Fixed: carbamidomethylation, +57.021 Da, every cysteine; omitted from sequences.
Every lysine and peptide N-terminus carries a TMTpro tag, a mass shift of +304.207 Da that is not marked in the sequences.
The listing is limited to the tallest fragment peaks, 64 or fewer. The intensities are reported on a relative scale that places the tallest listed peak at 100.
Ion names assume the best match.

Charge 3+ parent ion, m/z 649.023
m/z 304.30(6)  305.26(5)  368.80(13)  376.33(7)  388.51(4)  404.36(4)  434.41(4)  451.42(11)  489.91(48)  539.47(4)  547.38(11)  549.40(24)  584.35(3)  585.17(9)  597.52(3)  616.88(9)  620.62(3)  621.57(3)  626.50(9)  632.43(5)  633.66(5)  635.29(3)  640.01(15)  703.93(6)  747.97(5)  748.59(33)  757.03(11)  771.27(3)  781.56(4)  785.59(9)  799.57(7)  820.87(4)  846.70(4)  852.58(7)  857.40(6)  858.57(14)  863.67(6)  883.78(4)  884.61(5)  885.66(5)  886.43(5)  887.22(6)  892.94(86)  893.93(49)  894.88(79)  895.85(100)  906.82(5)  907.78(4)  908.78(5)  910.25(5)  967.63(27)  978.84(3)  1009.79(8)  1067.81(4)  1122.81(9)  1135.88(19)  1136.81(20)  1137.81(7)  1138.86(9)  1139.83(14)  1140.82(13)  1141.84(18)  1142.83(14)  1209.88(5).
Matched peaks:
368.80  y3(2+)
376.33  b1
434.41  y1-NH3
451.42  y1
489.91  y5(2+)
539.47  b2
547.38  y6(2+)
626.50  b3
703.93  y9(2+)
747.97  b10(2+)
785.59  y10(2+)
852.58  b5
967.63  b6
978.84  y5
1209.88  b8
Proposed peptide: AYSPEDLEERK
Certainty: confident
Cleavages seen: 7 of 10 | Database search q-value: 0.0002 | Protein's organism: Homo sapiens | Order not fixed by the main ion series: P4-E5, L7-E8, E9-R10

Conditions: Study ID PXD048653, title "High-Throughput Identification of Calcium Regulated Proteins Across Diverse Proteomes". Sample organism: Homo sapiens. Recorded for this sample: strain: HEK293T; material: cell lysate, soluble fraction after heating; treatment: thermal gradient 42-62 °C (PISA). The protein sample was treated with trypsin for digestion. Mass spectrometer Orbitrap Eclipse, fragmentation CID. MS2 resolution: low (0.5 m/z tolerance).